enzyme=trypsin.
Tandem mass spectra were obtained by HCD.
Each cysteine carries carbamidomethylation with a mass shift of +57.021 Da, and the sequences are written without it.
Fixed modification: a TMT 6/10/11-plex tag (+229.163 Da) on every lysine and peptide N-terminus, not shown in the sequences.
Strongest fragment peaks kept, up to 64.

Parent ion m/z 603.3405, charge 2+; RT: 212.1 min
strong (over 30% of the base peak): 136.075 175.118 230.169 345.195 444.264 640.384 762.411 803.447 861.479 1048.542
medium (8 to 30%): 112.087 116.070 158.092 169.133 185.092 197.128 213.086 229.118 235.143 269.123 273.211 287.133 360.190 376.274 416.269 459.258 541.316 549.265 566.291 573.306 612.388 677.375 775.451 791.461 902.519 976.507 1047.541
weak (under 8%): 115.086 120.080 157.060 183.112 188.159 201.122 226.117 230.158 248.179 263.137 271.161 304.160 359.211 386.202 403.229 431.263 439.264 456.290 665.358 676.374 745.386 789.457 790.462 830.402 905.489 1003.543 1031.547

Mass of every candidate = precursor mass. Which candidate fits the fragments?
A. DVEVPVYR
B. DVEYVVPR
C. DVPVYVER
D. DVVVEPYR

Best fit: C

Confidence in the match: 99%
Fragment assignments: y1 at 175.12, y7 at 861.48, b1 at 345.20, b4 at 640.38, b2 at 444.26, imm Y at 136.08, b5 at 803.45, y6 at 762.41, whole tag at 230.17, a2 at 416.27, int PVY at 360.19, a5 at 775.45, int VP at 197.13, b3 at 541.32, a4 at 612.39, y1-NH3 at 158.09, imm R-NH3 at 112.09, y2-NH3 at 287.13, int VPVY at 459.26, int VP-CO at 169.13, int VY-CO at 235.14, y4 at 566.29, b6 at 902.52, int VE at 229.12, y4-NH3 at 549.27, int VY at 263.14, int VE-CO at 201.12, y6-NH3 at 745.39, y3-NH3 at 386.20, y2 at 304.16, y5 at 665.36, y3 at 403.23